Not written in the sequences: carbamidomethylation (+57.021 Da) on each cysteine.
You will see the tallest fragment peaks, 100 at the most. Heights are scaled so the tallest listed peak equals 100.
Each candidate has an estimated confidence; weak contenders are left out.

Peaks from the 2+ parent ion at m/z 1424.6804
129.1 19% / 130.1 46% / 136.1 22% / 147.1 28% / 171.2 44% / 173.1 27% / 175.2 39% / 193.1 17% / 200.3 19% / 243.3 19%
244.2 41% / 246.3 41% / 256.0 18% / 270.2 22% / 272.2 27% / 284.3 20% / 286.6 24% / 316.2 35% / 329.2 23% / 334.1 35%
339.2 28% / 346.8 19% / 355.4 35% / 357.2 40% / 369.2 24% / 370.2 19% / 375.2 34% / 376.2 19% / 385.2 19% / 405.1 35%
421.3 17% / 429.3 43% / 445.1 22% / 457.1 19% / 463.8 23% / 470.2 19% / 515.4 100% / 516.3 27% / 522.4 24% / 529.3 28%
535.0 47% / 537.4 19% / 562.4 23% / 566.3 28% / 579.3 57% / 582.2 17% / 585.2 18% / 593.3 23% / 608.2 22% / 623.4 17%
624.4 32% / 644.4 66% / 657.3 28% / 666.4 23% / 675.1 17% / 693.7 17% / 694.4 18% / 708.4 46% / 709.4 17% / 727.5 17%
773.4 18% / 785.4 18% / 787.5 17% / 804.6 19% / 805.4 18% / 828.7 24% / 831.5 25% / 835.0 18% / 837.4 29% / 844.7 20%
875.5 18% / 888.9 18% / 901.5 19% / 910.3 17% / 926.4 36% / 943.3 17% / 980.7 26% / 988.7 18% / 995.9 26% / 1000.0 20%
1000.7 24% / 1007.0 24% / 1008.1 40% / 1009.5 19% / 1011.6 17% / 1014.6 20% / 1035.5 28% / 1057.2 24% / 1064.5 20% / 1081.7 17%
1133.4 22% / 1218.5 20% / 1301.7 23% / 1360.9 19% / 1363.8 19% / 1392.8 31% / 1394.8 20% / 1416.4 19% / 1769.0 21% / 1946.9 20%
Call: AVIESENSAERDQLLENLQ(deam)EGM(ox)EVK
Certainty: more likely than not
Next best: AVIESENSAERDQLLEN(deam)LQEGM(ox)EVK - less likely
Neutral mass: 2847.346 Da
Interpreted peaks, assuming the first: y1-H2O+ (129.1), y1-NH3+ (130.1), y1+ (147.1), b2+ (171.2), y2+ (246.3), b3+ (284.3), y3+ (375.2), a4+ (385.2), y4+ (522.4), y5+ (579.3), y6+ (708.4), y6+ isotope (709.4), y7+ (837.4), b9+ (901.5), y9+ (1064.5), b12+ (1301.7)

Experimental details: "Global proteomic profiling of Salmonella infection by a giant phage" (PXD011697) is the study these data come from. Sample conditions: organism: Salmonella enterica serovar Typhimurium; material: cells; medium: M9CA medium with glucose. Peptides were generated by digestion with trypsin. Spectrometer: Orbitrap Fusion Lumos. The fragment scans are low resolution (about ±0.5 m/z).